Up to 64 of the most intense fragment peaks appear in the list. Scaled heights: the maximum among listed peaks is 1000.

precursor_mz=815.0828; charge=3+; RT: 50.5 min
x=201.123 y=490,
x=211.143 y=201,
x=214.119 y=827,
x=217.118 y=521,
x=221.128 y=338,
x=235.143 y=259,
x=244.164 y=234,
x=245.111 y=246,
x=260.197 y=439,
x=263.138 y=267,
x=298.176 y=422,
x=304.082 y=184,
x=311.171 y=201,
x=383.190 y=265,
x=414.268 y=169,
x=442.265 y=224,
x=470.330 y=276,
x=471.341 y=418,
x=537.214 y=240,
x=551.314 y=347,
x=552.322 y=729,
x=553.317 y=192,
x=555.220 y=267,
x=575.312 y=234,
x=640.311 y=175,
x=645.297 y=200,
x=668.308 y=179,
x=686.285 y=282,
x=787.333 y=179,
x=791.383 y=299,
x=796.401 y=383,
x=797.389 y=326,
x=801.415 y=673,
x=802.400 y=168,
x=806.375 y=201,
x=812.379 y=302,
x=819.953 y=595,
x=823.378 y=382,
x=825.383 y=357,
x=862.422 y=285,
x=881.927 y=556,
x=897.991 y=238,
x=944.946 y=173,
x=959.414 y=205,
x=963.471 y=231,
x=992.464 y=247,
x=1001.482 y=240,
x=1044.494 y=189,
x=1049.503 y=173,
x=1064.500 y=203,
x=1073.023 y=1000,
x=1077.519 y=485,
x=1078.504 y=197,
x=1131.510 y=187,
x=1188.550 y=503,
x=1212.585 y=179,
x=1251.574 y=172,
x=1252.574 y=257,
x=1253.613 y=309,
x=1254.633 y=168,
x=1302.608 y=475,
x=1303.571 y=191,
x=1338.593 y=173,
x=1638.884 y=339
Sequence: GLSALLKDPENDINTATDKNADK (90%)
Mods: none | Calculated mass: 2442.2238 Da | Backbone bonds with an ion: 9 of 22 | Measured neutral mass: 2442.227 Da | Residues the ladder does not order: G1-L5, K7-D8, P9-D12, T17-D18, K19-K23
Peak annotations: y10 (1077.52); y15^2 (823.38); b12 (1253.61); y7 (791.38); y8 (862.42); y2-17 (245.11); y18^2 (1001.48); y5 (575.31); y9 (963.47); b5 (442.27); b4-18 (311.17); y17^2 (944.95); y19-17^2 (1049.50); a5 (414.27)

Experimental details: Sample species: Maribacter sp. MAR_2009_72. Sample conditions: strain: MAR_2009_72 (DSM 29384); material: cells; medium: HaHa_100V with 0.3 g/L casamino acids; treatment: galactose; dose: 2 g/L; time: harvest at OD600 0.25. Digest: trypsin. The spectra come from Q Exactive HF, and fragmentation was by HCD.